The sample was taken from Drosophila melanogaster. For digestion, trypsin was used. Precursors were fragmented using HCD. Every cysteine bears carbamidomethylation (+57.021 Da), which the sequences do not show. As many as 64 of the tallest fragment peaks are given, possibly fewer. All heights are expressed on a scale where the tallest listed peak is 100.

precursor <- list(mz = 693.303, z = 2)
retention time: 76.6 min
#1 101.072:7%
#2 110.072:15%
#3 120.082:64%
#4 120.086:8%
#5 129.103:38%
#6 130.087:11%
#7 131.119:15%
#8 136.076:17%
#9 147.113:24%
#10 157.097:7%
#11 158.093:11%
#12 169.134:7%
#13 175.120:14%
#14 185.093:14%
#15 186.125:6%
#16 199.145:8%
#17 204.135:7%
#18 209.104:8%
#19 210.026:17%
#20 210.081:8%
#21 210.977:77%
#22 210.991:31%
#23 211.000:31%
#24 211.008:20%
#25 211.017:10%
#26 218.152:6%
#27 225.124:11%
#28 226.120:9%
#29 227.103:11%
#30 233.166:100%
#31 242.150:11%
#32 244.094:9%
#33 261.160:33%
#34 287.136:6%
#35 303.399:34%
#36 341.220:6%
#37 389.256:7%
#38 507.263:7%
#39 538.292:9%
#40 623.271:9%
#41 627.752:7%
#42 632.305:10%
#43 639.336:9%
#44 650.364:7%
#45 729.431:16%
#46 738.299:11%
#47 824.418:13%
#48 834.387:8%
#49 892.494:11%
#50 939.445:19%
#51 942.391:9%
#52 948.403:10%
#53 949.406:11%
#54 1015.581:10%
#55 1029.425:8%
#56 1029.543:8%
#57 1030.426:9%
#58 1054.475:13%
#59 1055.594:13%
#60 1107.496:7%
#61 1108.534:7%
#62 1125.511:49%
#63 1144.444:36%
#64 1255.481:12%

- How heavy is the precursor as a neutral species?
  The value is 1384.591 Da, the product of (m/z − 1.00728) and 2.

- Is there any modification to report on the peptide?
  Modifications to report: none.

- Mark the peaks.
  147.113 (y1 +K); 623.271 (y5); 738.299 (y6 +D); 942.391 (y8 +GF); 1029.425 (y9 +S); 1144.444 (y10 +D); 242.150 (b2 +IQ); 129.103 (y1-H2O); 130.087 (y1-NH3); 1255.481 (y11-NH3); 627.752 (y11-H2O++); 225.124 (b2-NH3); 101.072 (immonium Q); 120.082 (immonium F); 1030.426 (y9 isotope)

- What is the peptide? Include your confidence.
  IQDSGFDDMTEK
Confidence in the match: 99%